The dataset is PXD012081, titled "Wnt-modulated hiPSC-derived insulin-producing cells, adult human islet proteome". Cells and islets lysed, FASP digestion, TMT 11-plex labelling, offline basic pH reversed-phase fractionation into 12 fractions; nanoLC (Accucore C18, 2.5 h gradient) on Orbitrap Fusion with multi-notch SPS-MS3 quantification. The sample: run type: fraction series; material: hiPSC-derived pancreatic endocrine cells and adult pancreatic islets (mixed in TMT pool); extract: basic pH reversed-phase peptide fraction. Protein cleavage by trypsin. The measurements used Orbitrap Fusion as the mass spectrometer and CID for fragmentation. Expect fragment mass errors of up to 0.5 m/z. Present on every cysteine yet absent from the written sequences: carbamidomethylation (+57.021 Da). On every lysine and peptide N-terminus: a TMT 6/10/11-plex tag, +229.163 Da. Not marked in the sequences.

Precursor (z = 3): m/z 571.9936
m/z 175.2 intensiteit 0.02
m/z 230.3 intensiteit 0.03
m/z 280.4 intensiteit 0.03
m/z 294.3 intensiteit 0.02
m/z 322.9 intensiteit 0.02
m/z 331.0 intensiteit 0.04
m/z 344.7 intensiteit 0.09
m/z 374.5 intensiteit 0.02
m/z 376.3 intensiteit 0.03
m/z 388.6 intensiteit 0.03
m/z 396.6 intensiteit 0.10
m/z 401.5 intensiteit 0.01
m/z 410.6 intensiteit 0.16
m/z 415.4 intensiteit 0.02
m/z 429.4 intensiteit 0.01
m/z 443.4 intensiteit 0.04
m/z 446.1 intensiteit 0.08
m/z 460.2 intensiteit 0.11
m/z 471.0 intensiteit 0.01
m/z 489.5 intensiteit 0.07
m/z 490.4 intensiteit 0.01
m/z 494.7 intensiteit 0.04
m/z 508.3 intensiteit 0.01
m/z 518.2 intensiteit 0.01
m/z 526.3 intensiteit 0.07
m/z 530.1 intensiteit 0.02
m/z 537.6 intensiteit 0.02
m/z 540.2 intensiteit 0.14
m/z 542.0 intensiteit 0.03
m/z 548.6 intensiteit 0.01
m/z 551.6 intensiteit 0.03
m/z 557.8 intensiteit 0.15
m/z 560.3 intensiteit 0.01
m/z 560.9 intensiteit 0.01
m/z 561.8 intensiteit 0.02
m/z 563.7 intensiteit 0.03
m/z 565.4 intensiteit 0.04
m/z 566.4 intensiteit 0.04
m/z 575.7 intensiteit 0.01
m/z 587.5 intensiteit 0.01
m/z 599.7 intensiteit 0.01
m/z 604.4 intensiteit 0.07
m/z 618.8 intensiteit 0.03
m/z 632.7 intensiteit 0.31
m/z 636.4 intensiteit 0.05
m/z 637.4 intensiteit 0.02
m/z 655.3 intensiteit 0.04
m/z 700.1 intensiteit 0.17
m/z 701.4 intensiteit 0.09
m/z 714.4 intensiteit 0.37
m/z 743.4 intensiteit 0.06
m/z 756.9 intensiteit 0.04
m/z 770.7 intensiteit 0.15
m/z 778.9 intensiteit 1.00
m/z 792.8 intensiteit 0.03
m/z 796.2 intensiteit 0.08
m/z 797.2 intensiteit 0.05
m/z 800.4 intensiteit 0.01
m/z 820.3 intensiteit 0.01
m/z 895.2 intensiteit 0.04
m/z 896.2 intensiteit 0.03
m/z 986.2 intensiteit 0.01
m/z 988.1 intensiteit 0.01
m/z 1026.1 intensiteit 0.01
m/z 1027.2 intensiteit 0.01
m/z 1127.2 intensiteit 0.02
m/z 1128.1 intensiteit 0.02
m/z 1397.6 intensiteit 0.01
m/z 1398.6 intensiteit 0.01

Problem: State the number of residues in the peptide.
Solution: Its length is 11 residues.

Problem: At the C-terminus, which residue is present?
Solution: It is arginine (R).

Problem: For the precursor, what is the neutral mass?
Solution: 1712.959 Da. Working: subtract the proton mass 1.00728 from the m/z, then multiply by 3.

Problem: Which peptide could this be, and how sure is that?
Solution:
- KTMVCAGGYIR [90%]

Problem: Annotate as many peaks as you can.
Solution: 175.2: y1 | 565.4: y5 | 636.4: y6 | 796.2: y7 | 895.2: y8 | 294.3: b1(2+) | 344.7: b2(2+) | 410.6: b3(2+) | 460.2: b4(2+) | 540.2: b5(2+) | 632.7: b8(2+) | 770.7: b10(2+) | 637.4: y6 isotope | 896.2: y8 isotope